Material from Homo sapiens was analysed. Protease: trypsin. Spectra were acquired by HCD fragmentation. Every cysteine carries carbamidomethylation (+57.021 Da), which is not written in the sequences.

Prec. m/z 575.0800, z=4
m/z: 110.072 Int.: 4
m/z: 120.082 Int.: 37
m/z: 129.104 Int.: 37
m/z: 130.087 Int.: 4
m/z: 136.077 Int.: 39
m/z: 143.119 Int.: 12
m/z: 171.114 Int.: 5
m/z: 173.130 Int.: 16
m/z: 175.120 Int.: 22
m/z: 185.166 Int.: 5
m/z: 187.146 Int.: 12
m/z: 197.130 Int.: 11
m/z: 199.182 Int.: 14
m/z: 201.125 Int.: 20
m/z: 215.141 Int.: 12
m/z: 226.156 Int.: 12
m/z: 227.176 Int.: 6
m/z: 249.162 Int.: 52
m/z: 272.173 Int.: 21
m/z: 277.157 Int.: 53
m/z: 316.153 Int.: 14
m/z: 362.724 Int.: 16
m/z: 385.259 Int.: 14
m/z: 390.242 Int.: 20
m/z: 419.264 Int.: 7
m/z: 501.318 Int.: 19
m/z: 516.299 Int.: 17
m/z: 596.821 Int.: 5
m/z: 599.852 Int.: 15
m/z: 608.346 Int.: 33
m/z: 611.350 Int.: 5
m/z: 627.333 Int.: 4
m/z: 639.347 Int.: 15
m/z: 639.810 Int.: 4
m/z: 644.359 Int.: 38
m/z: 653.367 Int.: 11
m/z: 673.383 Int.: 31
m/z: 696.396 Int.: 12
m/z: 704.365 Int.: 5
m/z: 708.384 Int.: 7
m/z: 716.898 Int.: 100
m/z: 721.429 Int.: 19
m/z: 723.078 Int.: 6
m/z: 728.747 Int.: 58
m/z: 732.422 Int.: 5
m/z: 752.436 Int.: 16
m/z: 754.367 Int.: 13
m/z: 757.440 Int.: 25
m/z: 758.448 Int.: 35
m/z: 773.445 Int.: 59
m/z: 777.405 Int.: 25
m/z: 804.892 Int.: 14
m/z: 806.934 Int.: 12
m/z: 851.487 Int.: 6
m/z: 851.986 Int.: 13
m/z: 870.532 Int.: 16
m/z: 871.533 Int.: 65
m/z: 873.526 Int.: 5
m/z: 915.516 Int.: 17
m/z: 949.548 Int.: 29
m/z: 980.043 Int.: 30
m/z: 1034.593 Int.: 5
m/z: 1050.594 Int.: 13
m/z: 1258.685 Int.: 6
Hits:
* IPKEQGVLSFWRGNLANVIR - 99%
Calculated monoisotopic mass: 2296.2804 Da; Intensity explained: 36%; Cleavages seen: 13 of 19; Order not fixed by the main ion series: W11-N14, L15-A16, N17-I19
Ions assigned: imm F at 120.082; y(1) at 175.120; y(4) at 501.318; y(10) 2+ at 599.852; int. PKEQGV at 639.347; b(6) at 653.367; y(11) 2+ at 673.383; y(18) 3+ at 696.396; y(12)-NH3 2+ at 708.384; y(12) 2+ at 716.898; y(19) 3+ at 728.747; b(7) at 752.436; y(13) 2+ at 773.445; b(14) 2+ at 806.934; y(15) 2+ at 851.487; y(16) 2+ at 915.516; y(17) 2+ at 980.043